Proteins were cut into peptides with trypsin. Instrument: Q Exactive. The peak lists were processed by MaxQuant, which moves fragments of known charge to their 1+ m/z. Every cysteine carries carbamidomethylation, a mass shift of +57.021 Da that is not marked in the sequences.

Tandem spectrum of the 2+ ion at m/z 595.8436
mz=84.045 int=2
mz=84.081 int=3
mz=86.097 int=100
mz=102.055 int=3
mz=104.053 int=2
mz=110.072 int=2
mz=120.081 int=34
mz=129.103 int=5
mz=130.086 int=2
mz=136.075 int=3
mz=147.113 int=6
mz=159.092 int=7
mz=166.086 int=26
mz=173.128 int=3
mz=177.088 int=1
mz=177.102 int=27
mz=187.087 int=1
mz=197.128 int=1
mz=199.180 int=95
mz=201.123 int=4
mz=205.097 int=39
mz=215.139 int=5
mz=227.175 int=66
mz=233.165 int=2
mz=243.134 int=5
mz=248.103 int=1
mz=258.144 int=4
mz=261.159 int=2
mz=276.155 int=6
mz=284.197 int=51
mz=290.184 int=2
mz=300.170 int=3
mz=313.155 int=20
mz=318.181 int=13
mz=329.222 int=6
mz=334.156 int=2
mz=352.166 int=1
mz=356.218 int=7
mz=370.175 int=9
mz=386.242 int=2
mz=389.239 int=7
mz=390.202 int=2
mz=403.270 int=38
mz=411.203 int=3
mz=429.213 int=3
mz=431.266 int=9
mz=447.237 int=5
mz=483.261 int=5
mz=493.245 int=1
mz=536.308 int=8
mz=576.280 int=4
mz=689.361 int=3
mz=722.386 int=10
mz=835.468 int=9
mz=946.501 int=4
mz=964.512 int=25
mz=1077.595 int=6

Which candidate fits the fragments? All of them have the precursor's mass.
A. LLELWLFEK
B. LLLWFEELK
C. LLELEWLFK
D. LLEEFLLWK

A, which is LLELWLFEK.

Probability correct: 98%
Peak labels:
- immonium E-H2O, 84.05
- immonium K-NH3, 84.08
- immonium L/I, 86.10
- immonium E, 102.06
- immonium F, 120.08
- y1-H2O, 129.10
- y1-NH3, 130.09
- y1, 147.11
- immonium W, 159.09
- a2, 199.18
- int LE-CO, 215.14
- b2, 227.18
- int LF-CO, 233.17
- int LE, 243.13
- y2-H2O, 258.14
- int LF, 261.16
- y2, 276.16
- int LW, 300.17
- b3, 356.22
- int LFE, 390.20
- int ELW-H2O, 411.20
- int ELW, 429.21
- int WLF, 447.24
- y4, 536.31
- int WLFE, 576.28
- y5, 722.39
- y6, 835.47
- y7-H2O, 946.50
- y7, 964.51
- y8, 1077.60